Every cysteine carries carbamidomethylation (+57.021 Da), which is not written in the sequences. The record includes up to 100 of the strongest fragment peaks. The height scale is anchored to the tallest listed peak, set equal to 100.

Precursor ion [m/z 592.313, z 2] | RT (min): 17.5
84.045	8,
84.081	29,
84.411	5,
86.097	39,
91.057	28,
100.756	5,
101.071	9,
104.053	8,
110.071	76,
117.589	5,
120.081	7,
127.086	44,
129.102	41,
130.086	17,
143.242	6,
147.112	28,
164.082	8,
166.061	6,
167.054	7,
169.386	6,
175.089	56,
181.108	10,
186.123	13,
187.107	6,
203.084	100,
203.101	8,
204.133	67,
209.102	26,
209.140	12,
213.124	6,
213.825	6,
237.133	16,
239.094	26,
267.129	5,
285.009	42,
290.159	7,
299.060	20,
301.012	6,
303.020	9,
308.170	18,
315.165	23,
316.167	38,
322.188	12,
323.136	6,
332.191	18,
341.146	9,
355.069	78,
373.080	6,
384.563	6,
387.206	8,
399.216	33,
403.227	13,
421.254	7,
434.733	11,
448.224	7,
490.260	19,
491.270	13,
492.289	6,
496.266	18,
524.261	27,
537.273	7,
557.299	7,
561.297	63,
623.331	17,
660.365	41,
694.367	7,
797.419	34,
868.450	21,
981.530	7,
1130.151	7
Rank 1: AMLAHVASAQGK (near certain)
Chemical formula: C50H86N16O15S | Monoisotopic mass: 1182.6179 Da | Matched intensity: 71% | Backbone bonds with an ion: 10 of 11 | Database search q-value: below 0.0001 | From protein: Dihydrolipoyl dehydrogenase (lpd, A0A0K2GBB3) | Taxon: Nitrospira moscoviensis | Measured neutral mass: 1182.611 Da | Order not shown by the fragments: A1-M2
Annotation: 203.084 b2, 110.071 H immonium, 204.133 y2, 561.297 y6, 175.089 a2, 129.102 y1-H2O, 660.365 y7, 86.097 L/I immonium, 316.167 b3, 797.419 y8, 399.216 y8^2+, 84.081 K-NH3 immonium, 147.112 y1, 524.261 b5, 209.102 internal-AH, 315.165 y3-NH3, 868.450 y9, 490.260 y5, 496.266 a5, 308.170 internal-AHV, 332.191 y3, 130.086 y1-NH3, 623.331 b6, 237.133 internal-HV, 403.227 y4, 186.123 y2-H2O, 491.270 y10^2+, 209.140 internal-HV-CO, 322.188 internal-LAH, 434.733 y9^2+, 181.108 internal-AH-CO, 101.071 Q immonium, 104.053 M immonium, 84.045 Q-NH3 immonium, 387.206 b4, 421.254 internal-LAHV, 694.367 b7, 187.107 y2-NH3

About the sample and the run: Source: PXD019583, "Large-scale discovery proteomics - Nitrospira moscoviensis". The analysed material came from Nitrospira moscoviensis. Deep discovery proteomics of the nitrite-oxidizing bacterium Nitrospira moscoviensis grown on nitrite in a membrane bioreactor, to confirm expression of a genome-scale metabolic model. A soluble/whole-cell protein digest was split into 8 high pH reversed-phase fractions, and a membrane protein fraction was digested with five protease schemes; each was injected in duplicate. Digestion enzyme: trypsin. The data come from Q Exactive.